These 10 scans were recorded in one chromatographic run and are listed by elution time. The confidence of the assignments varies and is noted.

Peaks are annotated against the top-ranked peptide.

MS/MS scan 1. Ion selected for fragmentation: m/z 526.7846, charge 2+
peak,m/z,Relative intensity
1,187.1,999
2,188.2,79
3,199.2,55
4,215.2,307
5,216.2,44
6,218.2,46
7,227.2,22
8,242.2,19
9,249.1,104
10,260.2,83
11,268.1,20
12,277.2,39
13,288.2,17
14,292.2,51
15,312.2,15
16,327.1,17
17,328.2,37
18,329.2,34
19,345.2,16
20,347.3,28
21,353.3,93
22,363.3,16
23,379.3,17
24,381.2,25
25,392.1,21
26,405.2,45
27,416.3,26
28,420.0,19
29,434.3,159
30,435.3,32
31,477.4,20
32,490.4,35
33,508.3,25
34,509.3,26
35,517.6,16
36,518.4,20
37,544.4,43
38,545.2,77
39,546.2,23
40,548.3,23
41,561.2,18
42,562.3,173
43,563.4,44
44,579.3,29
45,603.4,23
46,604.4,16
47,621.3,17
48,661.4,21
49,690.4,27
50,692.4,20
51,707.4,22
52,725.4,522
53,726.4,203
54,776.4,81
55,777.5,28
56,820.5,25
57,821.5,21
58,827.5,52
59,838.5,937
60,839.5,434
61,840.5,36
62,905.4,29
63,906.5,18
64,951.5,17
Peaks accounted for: a2 (187.1), b2 (215.2), y2 (218.2), b3 (328.2), y3 (347.3), y4-H2O (416.3), y4 (434.3), y4 isotope (435.3), y5-H2O (544.4), y5-NH3 (545.2), y5-NH3 isotope (546.2), y5 (562.3), y5 isotope (563.4), y6-H2O (707.4), y6 (725.4), y6 isotope (726.4), y7-H2O (820.5), y7 (838.5), y7 isotope (839.5)
Top hit: TIIYQSEAK, 99%
Explained intensity: 74%

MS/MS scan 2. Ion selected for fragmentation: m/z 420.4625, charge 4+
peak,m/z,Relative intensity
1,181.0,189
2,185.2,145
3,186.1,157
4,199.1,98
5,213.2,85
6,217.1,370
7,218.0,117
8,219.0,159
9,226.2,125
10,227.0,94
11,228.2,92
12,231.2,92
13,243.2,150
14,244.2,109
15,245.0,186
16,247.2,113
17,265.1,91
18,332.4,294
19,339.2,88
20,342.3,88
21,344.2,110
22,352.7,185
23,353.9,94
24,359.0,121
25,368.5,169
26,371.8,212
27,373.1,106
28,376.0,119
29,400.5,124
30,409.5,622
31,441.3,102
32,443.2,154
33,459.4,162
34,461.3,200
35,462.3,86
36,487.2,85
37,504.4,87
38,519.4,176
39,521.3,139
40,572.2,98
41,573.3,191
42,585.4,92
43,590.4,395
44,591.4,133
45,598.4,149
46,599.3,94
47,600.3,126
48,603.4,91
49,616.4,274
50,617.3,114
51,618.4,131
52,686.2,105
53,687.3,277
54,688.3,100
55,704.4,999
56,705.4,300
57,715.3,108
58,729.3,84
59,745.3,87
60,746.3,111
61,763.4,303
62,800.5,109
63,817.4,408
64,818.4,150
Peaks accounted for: a2 (217.1), b2 (245.0), y3 (332.4), y7^2 (409.5), y4 (461.3), b4 (487.2), y5-NH3 (573.3), y5 (590.4), y5 isotope (591.4), b5 (616.4), b5 isotope (617.3), y6-NH3 (687.3), y6-NH3 isotope (688.3), y6 (704.4), y6 isotope (705.4), b6-NH3 (746.3), b6 (763.4), y7 (817.4), y7 isotope (818.4)
Top hit: DENKEFVLNEEGKK, 99%
Explained intensity: 50%

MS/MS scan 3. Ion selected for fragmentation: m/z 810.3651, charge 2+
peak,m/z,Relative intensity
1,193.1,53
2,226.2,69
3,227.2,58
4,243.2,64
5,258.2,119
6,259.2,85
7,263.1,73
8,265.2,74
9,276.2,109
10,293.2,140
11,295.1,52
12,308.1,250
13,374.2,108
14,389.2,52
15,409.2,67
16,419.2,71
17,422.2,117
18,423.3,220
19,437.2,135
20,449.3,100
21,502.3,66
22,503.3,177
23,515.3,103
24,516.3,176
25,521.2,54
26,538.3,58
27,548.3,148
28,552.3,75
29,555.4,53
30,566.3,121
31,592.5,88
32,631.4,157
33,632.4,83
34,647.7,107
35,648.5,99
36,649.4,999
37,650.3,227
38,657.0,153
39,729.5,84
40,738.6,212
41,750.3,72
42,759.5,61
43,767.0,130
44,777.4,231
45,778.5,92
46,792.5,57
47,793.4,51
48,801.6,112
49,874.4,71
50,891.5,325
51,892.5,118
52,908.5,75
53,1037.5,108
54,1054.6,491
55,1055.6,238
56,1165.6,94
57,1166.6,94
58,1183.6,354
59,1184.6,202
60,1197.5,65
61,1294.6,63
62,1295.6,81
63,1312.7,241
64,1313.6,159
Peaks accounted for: y2-H2O (258.2), y2 (276.2), b3 (308.1), y6^2 (389.2), a4 (409.2), b4-H2O (419.2), y3 (423.3), b4 (437.2), a5 (538.3), b5-H2O (548.3), y4 (552.3), b5 (566.3), y9^2 (592.5), y5-H2O (631.4), y5-H2O isotope (632.4), y5 (649.4), y5 isotope (650.3), y10^2 (657.0), y11^2 (738.6), y6-H2O (759.5), y12^2 (767.0), y6 (777.4), y6 isotope (778.5), prec-H2O^2 (801.6), y7-NH3 (874.4), y7 (891.5), y7 isotope (892.5), y8-NH3 (1037.5), y8 (1054.6), y8 isotope (1055.6), y9-H2O (1165.6), y9-NH3 (1166.6), y9 (1183.6), y9 isotope (1184.6), b10 (1197.5), y10-H2O (1294.6), y10-NH3 (1295.6), y10 (1312.7), y10 isotope (1313.6)
Top hit: SGYEEYNKPEFEK, 99%
Explained intensity: 75%

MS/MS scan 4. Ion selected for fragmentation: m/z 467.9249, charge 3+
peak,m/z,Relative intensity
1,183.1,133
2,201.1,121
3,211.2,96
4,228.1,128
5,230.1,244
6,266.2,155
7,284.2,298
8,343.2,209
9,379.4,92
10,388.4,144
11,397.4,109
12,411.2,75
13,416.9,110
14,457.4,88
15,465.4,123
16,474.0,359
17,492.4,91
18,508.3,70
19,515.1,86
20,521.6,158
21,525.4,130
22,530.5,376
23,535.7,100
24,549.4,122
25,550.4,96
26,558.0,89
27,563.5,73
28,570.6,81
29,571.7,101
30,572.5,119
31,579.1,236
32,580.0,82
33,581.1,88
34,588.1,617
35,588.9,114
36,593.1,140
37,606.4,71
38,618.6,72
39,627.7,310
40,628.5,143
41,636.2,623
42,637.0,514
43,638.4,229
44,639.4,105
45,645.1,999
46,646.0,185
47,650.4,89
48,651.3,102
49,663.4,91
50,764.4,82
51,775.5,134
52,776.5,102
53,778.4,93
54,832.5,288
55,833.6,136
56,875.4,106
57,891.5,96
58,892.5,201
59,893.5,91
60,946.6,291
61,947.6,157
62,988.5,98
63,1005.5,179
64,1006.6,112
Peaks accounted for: b2-NH3 (211.2), b2 (228.1), y2-H2O (266.2), y2 (284.2), b3 (343.2), y6^2 (388.4), y3 (397.4), y7^2 (416.9), y8^2 (474.0), y4-NH3 (508.3), y4 (525.4), y9^2 (530.5), y10^2 (588.1), y5 (638.4), y5 isotope (639.4), y11^2 (645.1), b7 (764.4), y6 (775.5), y7 (832.5), y7 isotope (833.6), y8 (946.6), y8 isotope (947.6), b9 (1005.5), b9 isotope (1006.6)
Top hit: INDLNGHLQIHK, 99%
Explained intensity: 49%

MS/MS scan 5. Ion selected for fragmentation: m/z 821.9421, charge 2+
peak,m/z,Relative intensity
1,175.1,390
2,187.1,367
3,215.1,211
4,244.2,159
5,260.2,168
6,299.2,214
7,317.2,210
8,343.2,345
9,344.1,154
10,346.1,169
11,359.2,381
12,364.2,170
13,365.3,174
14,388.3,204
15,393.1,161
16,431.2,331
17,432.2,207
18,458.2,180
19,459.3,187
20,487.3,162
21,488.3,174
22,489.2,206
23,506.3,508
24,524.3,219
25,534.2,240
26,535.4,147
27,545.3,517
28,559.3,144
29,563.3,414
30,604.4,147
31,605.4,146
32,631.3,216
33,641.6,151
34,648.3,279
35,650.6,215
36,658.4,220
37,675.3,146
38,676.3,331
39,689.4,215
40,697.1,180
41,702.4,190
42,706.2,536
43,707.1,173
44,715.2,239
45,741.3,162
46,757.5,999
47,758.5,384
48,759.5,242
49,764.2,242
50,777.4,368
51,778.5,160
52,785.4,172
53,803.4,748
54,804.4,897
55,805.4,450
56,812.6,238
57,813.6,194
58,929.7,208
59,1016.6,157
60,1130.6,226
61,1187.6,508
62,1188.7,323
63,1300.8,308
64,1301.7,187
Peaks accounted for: a2 (187.1), b2 (215.1), y2-H2O (244.2), b3 (343.2), y3 (359.2), y4 (487.3), y6 (631.3), y7 (702.4), y15^2 (715.2), y8 (759.5), y10 (929.7), y11 (1016.6), y12 (1130.6), y13 (1187.6), y13 isotope (1188.7), y14 (1300.8), y14 isotope (1301.7)
Top hit: TIQLGNSGLGAGSKPDK, 99%
Explained intensity: 25%

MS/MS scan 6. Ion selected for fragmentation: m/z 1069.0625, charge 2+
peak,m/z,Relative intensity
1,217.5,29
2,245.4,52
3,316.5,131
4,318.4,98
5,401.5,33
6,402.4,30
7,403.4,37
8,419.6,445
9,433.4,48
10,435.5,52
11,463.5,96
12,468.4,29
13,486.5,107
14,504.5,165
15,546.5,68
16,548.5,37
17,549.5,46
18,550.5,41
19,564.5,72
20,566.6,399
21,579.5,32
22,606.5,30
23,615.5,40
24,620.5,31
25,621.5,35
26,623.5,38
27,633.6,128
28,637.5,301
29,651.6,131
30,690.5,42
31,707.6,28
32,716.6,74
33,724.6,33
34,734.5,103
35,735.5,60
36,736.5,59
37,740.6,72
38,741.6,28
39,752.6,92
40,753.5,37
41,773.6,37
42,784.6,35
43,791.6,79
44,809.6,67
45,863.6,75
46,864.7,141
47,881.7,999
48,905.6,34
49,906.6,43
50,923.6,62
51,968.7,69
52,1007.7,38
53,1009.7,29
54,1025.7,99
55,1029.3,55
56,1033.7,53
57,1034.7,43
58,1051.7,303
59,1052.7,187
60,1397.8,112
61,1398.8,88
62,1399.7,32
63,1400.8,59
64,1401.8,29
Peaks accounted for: y4-H2O (486.5), y4 (504.5), b9 (740.6), b9 isotope (741.6), a10 (809.6), a11 (906.6), y13 (1397.8), y13 isotope (1398.8)
Top hit: KAIGAGAGNPPALVDETADIEK, 60%

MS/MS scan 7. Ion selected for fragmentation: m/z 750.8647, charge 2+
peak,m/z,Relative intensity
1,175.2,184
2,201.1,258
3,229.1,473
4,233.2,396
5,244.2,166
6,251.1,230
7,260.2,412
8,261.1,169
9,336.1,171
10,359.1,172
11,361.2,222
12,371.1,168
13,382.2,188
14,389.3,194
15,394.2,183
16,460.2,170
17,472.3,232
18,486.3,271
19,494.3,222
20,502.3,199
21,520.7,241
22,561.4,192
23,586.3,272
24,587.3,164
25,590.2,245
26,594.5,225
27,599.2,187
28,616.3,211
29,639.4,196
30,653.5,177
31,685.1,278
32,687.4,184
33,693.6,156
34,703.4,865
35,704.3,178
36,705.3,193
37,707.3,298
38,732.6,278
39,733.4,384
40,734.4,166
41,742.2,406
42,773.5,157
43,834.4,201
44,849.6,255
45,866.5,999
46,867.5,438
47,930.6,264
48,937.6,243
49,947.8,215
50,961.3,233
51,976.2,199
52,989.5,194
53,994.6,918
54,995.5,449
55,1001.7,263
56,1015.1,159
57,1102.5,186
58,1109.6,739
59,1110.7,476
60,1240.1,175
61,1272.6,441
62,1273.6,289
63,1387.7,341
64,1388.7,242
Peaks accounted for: a2 (201.1), b2 (229.1), y2 (260.2), y3 (389.3), y4 (502.3), y5 (616.3), y6 (703.4), y6 isotope (704.3), prec-H2O^2 (742.2), y7 (866.5), y7 isotope (867.5), y8 (937.6), y9 (994.6), y9 isotope (995.5), y10 (1109.6), y10 isotope (1110.7), y11 (1272.6), y11 isotope (1273.6), y12 (1387.7), y12 isotope (1388.7)
Top hit: IDYDGAYSNLEIK, 99%
Explained intensity: 48%

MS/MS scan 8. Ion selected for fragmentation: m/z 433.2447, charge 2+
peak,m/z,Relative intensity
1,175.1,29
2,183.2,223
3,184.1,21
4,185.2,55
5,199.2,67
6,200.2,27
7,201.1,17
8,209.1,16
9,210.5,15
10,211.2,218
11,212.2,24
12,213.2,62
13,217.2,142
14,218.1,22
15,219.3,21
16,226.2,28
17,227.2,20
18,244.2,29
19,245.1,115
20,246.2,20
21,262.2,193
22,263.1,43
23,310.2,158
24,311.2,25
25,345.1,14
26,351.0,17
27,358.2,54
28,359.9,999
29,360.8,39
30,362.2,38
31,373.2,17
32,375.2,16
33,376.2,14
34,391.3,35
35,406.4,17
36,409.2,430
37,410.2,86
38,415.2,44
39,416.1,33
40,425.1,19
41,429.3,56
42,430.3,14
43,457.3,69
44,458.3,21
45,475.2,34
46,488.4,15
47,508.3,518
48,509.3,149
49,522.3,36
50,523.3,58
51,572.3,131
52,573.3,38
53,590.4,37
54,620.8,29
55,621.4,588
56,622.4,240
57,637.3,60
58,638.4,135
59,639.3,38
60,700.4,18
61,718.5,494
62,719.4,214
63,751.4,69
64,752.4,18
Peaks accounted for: a2 (217.2), y2-H2O (244.2), b2 or y2-NH3 (245.1), y2 (262.2), b3 (358.2), y6^2 (359.9), y3-H2O (391.3), y3 (409.2), y3 isotope (410.2), a4 (429.3), b4 (457.3), b4 isotope (458.3), y4 (508.3), y4 isotope (509.3), y5 (621.4), y5 isotope (622.4), y6 (718.5), b6 (719.4)
Top hit: FPLVFDK, 99%
Explained intensity: 68%

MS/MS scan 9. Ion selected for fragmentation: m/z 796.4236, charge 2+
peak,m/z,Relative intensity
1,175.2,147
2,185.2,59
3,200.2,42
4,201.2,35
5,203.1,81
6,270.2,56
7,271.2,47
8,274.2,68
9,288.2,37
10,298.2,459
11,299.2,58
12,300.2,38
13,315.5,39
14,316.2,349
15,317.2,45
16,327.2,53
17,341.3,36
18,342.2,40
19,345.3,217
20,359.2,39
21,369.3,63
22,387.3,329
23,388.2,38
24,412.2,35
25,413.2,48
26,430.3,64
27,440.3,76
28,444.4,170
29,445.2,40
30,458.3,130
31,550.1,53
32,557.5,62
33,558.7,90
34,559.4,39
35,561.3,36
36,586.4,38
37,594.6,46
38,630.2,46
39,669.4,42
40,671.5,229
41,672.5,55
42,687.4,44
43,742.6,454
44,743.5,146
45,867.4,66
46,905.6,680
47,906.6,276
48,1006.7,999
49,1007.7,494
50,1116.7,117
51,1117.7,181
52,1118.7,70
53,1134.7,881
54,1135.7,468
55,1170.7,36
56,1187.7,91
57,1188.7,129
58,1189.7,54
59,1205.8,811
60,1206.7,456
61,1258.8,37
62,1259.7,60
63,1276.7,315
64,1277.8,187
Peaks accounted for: y1 or a2 (175.2), b2-H2O (185.2), b2 (203.1), y2 (274.2), a3 (288.2), b3-H2O (298.2), b3 (316.2), y3-H2O (327.2), y3 (345.3), a4 (359.2), b4-H2O (369.3), b4 (387.3), b4 isotope (388.2), a5 (430.3), b5-H2O (440.3), y4 (444.4), y4 isotope (445.2), b5 (458.3), y5 (557.5), b6 (586.4), b7-H2O (669.4), y6 (671.5), y6 isotope (672.5), b7 (687.4), y7 (742.6), y7 isotope (743.5), y8 (905.6), y8 isotope (906.6), y9 (1006.7), y9 isotope (1007.7), y10-H2O (1116.7), y10-NH3 (1117.7), y10-NH3 isotope (1118.7), y10 (1134.7), y10 isotope (1135.7), y11-H2O (1187.7), y11-NH3 (1188.7), y11-NH3 isotope (1189.7), y11 (1205.8), y11 isotope (1206.7), y12-H2O (1258.8), y12-NH3 (1259.7), y12 (1276.7), y12 isotope (1277.8)
Top hit: DSLAAQTYANIVAVR, 99%
Explained intensity: 91%

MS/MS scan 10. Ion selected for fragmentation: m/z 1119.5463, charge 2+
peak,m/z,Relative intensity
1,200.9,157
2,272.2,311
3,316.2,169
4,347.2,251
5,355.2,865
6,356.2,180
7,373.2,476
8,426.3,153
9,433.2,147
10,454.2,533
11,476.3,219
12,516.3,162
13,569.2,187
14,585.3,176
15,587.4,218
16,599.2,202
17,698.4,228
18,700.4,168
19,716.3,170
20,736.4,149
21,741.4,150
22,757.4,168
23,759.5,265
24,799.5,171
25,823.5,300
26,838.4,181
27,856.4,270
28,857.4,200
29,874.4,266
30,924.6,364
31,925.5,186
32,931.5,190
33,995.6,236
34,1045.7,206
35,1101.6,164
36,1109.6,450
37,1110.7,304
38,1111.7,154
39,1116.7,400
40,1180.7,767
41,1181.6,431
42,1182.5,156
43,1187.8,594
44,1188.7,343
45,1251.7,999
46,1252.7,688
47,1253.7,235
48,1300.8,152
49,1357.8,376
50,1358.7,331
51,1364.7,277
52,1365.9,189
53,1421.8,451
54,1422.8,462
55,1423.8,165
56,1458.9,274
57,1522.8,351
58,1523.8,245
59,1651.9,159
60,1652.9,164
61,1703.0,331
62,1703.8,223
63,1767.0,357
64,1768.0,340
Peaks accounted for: b3 (272.2), y3 (347.2), b4-H2O (355.2), b4-H2O isotope (356.2), b4 (373.2), b5-H2O (454.2), y4 (476.3), b6-H2O (569.2), b6 (587.4), b7-H2O (698.4), b7 (716.3), y6 (736.4), b8-H2O (799.5), y7 (823.5), b9-H2O (856.4), b9 (874.4), y8 (924.6), y8 isotope (925.5), y9 (995.6), a12 (1101.6), y10 (1109.6), y11 (1180.7), y11 isotope (1181.6), y12 (1251.7), y12 isotope (1252.7), y13 (1364.7), y13 isotope (1365.9), y14 (1421.8), y14 isotope (1422.8), y15 (1522.8), y15 isotope (1523.8), y16 (1651.9), y16 isotope (1652.9), y17 (1767.0), y17 isotope (1768.0)
Top hit: DGVTVDETGIAANATSM(ox)LESLK, 99%
Explained intensity: 64%

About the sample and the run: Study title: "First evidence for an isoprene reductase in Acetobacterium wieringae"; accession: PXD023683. The sample: organism: enrichment culture (Acetobacterium wieringae and Comamonas sp.); material: cells; medium: H2/bicarbonate minimal medium; treatment: no isoprene; time: 10 days. The digestion used trypsin. Peptides were fragmented with HCD and the spectra were recorded on Orbitrap Fusion Lumos. Fragment m/z values are accurate only to about 0.5.